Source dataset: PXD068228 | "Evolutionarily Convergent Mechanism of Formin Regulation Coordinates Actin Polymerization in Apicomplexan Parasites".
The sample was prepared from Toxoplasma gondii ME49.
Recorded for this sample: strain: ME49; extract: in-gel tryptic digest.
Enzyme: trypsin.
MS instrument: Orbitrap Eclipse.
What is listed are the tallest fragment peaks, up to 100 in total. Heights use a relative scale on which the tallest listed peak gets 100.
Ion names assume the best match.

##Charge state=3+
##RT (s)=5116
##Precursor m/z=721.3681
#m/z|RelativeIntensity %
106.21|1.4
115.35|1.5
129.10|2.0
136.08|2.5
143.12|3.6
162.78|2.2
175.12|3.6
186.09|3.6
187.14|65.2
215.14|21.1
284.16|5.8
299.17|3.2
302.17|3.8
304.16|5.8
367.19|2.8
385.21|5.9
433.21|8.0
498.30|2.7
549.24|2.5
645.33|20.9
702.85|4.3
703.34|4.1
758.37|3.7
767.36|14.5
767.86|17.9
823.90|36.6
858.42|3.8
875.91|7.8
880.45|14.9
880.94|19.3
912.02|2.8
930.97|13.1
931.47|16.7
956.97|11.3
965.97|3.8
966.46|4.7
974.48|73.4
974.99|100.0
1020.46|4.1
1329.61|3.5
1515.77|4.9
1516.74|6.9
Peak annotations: y1+ 175.12 | a2+ 187.14 | b2+ 215.14 | b3-H2O+ 284.16 | b3+ 302.17 | y2+ 304.16 | b4-H2O+ 385.21 | y3+ 433.21 | b5-H2O+ 498.30 | y11++ 645.33 | y12++ 702.85 | y13++ 767.36 | y13++ isotope 767.86 | y14++ 823.90 | y15++ 880.45 | y15++ isotope 880.94 | y16++ 930.97 | y16++ isotope 931.47 | y17-NH3++ 965.97 | y17++ 974.48 | y17++ isotope 974.99 | y9+ 1020.46
Assignment: TLSTILEDLRGNSTLDEER (0.99)
PTMs: none | Calculated mass: 2161.0863 Da | Precursor mass error: -1.7 ppm | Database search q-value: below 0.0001 | Precursor neutral mass: 2161.082 Da | Order not fixed by the main ion series: T1-L2, L9-R10, G11-D16